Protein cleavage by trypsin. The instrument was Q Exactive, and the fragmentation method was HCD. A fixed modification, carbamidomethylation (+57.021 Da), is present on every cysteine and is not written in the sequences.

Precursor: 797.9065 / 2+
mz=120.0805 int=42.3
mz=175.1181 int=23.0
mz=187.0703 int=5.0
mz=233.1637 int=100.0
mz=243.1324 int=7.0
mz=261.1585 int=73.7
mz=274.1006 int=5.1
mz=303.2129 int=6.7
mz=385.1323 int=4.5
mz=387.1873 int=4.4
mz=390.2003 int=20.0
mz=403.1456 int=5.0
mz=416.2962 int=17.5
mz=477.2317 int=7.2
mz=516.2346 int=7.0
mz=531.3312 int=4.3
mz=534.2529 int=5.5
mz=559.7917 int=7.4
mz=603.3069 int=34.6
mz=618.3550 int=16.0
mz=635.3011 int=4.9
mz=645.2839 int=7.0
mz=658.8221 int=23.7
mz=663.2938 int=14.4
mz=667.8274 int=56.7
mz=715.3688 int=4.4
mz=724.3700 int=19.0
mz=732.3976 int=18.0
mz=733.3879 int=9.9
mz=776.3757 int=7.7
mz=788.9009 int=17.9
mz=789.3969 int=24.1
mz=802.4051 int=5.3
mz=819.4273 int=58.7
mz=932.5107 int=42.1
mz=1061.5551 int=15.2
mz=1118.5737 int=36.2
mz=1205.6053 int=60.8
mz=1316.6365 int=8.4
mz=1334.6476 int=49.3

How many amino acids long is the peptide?
A total of 14 residues.

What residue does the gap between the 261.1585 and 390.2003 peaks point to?
The gap amounts to 129.0418; the matching residue is glutamate (E) at residue mass 129.0426.

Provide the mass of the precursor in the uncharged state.
The m/z less the proton mass (1.00728), all multiplied by 2, is 1593.798 Da.

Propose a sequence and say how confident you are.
{"FLESGELSNSDLKR": "99%"}

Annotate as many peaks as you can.
mz,ion
233.1637,a2
261.1585,b2
1205.6053,y11
819.4273,y7
667.8274,y12(2+)
1334.6476,y12
120.0805,Imm-F
932.5107,y8
1118.5737,y10
603.3069,y11(2+)
789.3969,precursor-NH3(2+)
658.8221,y12-H2O(2+)
175.1181,y1
390.2003,b3
724.3700,y13(2+)
732.3976,y6
788.9009,precursor-H2O(2+)
416.2962,y3
618.3550,y5
1061.5551,y9
663.2938,b6
1316.6365,y12-H2O
776.3757,b7
559.7917,y10(2+)
477.2317,b4
243.1324,int LE
645.2839,b6-H2O
303.2129,y2
534.2529,b5
802.4051,y7-NH3
274.1006,int ESG
187.0703,int GE
403.1456,int ESGE
635.3011,a6
387.1873,int LESG
715.3688,y6-NH3